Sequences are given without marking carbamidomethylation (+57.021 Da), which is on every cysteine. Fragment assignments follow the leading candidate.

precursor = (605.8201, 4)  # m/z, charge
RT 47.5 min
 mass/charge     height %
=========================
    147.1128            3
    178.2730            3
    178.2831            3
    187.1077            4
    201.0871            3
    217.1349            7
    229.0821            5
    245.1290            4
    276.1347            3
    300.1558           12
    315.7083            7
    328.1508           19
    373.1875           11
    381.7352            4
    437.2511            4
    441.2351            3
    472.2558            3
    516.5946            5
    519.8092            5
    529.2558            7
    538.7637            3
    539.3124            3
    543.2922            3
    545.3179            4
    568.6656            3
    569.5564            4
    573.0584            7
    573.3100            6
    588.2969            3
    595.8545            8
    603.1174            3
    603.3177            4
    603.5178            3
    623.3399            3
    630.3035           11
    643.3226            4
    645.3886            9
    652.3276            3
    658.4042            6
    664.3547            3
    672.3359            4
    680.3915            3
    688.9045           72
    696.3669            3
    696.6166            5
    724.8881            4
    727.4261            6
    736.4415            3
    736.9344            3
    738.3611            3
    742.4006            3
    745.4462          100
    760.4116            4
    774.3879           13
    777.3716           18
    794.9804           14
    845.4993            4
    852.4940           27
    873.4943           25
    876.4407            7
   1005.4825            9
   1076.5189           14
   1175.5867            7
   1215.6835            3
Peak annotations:
| m/z | ion |
|---|---|
| 147.1128 | y1 |
| 529.2558 | y5 |
| 630.3035 | y6 |
| 777.3716 | y7 |
| 876.4407 | y8 |
| 1005.4825 | y9 |
| 1076.5189 | y10 |
| 538.7637 | y10^2+ |
| 1175.5867 | y11 |
| 588.2969 | y11^2+ |
| 652.3276 | y12^2+ |
| 774.3879 | y14^2+ |
| 516.5946 | y14^3+ |
| 545.3179 | b4 |
| 658.4042 | b5 |
| 873.4943 | b7 |
| 437.2511 | b7^2+ |
| 623.3399 | b10^2+ |
| 187.1077 | y2-NH3 |
| 643.3226 | y12-H2O^2+ |
| 727.4261 | b6-H2O |
| 845.4993 | a7 |
| 201.0871 | int(AE) |
| 217.1349 | int(PF-CO) |
| 245.1290 | int(PF) |
| 276.1347 | int(FQ) |
| 300.1558 | int(VAE) |
| 373.1875 | int(QPF) |
| 472.2558 | int(PFQV) |
| 543.2922 | int(PFQVA) |
| 672.3359 | int(PFQVAE) |
What it could be:
- IQRFLSQPFQVAEVFTGHMGK: 99%
Chemical formula: C111H170N30O29S; Precursor mass error: +1.7 ppm; Share of listed intensity explained: 38%; Bonds covered: 12 of 20; Neutral mass: 2419.251 Da; Residues whose order the peaks leave open: I1-F4, S6-Q7, P8-F9, G17-G20

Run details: Species listed for the study: Homo sapiens and Mus musculus. Peptides were generated by digestion with trypsin. For these measurements the instrument was Orbitrap Fusion Lumos and fragmentation was done by HCD.